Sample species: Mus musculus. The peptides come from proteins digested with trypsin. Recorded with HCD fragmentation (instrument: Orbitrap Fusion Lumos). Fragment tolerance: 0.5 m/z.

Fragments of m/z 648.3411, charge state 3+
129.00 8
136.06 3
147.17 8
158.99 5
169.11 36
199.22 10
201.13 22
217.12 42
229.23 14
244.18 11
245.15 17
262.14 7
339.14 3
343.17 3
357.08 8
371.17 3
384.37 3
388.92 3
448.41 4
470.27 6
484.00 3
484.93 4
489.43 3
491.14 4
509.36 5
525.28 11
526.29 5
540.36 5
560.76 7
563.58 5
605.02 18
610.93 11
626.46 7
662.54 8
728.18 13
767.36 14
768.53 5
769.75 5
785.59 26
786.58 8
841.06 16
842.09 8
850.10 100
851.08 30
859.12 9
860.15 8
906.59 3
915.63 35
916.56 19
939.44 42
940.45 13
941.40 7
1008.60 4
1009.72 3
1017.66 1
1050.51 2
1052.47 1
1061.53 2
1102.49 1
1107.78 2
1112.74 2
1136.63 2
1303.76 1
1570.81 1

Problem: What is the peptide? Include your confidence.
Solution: LMEDMDTVIKPRPQAAK (confidence 99%)

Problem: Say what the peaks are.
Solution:
mz,ion
147.17,y1 +K
767.36,y7
384.37,y7++
448.41,y8++ +K
1008.60,y9 +I
1107.78,y10 +V
605.02,y11++ +T
662.54,y12++ +D
728.18,y13++ +M
785.59,y14++ +D
850.10,y15++ +E
915.63,y16++ +M
610.93,y16+++
245.15,b2 +LM
489.43,b4 +ED
129.00,y1-H2O
201.13,y2-NH3
841.06,y15-H2O++
906.59,y16-H2O++
217.12,a2
768.53,y7 isotope
1009.72,y9 isotope

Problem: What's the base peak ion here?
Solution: m/z 850.10 is y15++: the last 15 residues (EDMDTVIKPRPQAAK), charge 2+.

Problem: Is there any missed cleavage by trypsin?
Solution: There are none.

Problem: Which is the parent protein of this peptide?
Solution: Calmodulin-regulated spectrin-associated protein 2 (Camsap2, Q8C1B1), residues 1216 to 1232.

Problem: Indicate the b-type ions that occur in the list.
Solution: b2 and b4.